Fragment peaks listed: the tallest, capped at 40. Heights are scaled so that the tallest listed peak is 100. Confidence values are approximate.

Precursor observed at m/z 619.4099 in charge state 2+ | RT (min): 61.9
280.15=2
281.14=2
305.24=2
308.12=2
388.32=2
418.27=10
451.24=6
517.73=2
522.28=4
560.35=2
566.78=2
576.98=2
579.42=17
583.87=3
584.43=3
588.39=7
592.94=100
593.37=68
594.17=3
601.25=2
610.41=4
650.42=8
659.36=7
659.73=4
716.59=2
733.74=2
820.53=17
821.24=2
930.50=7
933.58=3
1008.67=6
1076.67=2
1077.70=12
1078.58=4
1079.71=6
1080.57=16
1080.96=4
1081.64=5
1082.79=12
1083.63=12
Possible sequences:
1. [TMTpro]-LGLAGAK[TMTpro] (medium)
2. [TMTpro]-LVAAGAK[TMTpro] (very low)
Fragment matches (top candidate): 451.24 [y1], 522.28 [y2], 579.42 [y3], 650.42 [y4], 820.53 [y6], 418.27 [b1], 588.39 [b3], 659.36 [b4], 716.59 [b5], 560.35 [a3], 610.41 [precursor-H2O 2+]

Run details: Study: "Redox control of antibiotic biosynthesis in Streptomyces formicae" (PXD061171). Organism(s): Streptomyces formicae. Sample conditions: material: whole-cell biomass; medium: SFM agar; time: 5 days growth. Digestion enzyme: trypsin. MS instrument: Orbitrap Eclipse | fragmentation: CID. MS2 resolution: low (0.5 m/z tolerance).